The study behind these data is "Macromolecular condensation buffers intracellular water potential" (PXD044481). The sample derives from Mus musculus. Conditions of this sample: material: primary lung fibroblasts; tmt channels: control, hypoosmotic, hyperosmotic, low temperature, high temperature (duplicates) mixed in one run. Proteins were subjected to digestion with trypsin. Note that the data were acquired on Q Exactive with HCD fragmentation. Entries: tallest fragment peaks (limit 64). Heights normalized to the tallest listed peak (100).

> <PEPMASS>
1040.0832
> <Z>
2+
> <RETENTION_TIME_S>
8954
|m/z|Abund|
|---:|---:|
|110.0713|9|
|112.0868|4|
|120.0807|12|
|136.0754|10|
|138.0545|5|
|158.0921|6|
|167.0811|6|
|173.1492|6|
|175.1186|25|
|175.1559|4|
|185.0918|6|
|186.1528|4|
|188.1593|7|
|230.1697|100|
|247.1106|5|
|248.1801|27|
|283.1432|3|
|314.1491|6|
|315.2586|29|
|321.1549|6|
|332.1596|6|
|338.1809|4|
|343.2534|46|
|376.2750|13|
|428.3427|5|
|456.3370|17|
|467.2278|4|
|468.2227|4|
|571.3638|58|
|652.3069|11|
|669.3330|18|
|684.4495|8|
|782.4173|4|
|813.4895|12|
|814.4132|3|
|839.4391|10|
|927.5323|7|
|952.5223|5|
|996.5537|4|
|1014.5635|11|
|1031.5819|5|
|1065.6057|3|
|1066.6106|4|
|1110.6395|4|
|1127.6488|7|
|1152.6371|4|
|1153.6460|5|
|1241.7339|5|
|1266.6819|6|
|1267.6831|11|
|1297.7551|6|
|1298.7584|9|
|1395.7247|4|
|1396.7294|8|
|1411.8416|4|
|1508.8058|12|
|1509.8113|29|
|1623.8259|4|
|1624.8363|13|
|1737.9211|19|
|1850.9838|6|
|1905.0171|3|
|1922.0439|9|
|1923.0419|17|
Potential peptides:
1) [TMT6plex]-LLDLENSLLGLPSFYR, 99%
Elemental formula: C94[13C]4H156N21[15N]O27 | Calculated mass: 2078.1615 Da | Precursor error: -4.6 ppm | Intensity explained: 69% | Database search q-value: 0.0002
Matched peaks: 175.1186 y1 | 338.1809 y2 | 669.3330 y5 | 782.4173 y6 | 839.4391 y7 | 952.5223 y8 | 1065.6057 y9 | 1152.6371 y10 | 1266.6819 y11 | 1395.7247 y12 | 1508.8058 y13 | 1623.8259 y14 | 343.2534 b1 | 456.3370 b2 | 571.3638 b3 | 684.4495 b4 | 813.4895 b5 | 927.5323 b6 | 1014.5635 b7 | 1127.6488 b8 | 1297.7551 b10 | 158.0921 y1-NH3 | 321.1549 y2-NH3 | 468.2227 y3-NH3 | 652.3069 y5-NH3 | 996.5537 b7-H2O | 315.2586 a1 | 428.3427 a2 | 167.0811 PS-H2O internal | 185.0918 PS internal | 314.1491 PSF-H2O internal | 332.1596 PSF internal | 112.0868 immonium R-NH3 | 120.0807 immonium F | 136.0754 immonium Y | 230.1697 tag ion | 1066.6106 y9 13C | 1153.6460 y10 13C | 1298.7584 b10 13C